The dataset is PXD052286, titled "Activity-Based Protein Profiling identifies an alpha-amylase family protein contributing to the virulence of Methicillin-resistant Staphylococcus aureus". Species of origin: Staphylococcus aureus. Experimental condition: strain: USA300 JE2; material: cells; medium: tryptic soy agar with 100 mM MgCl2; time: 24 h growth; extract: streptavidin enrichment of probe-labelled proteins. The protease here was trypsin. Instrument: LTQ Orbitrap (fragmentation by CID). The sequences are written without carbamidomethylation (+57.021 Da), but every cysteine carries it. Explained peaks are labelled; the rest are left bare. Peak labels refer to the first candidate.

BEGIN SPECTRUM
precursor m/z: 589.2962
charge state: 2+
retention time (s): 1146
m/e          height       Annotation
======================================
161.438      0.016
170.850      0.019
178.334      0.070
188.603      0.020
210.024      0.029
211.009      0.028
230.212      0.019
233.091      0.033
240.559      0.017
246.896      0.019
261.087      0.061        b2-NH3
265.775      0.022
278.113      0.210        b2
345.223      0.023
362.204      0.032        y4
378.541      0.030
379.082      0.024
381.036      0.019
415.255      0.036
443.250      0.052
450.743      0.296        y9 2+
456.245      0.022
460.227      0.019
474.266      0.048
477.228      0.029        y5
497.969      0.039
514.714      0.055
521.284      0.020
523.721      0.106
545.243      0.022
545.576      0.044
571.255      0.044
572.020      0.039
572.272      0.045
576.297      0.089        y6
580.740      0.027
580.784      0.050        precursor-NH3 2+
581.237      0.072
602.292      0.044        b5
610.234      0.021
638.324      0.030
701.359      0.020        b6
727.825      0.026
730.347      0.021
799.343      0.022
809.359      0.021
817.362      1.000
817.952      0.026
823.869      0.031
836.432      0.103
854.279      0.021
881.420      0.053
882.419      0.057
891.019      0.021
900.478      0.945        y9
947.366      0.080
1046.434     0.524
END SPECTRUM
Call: YNPNIVDGTGK [probable]
Formula: C51H80N14O18; Calculated mass: 1176.5775 Da; Precursor error: +0.3 ppm; Share of listed intensity explained: 36%; Bond coverage: 4 of 10; Residues the ladder does not order: Y1-N2, P3-I5, G8-K11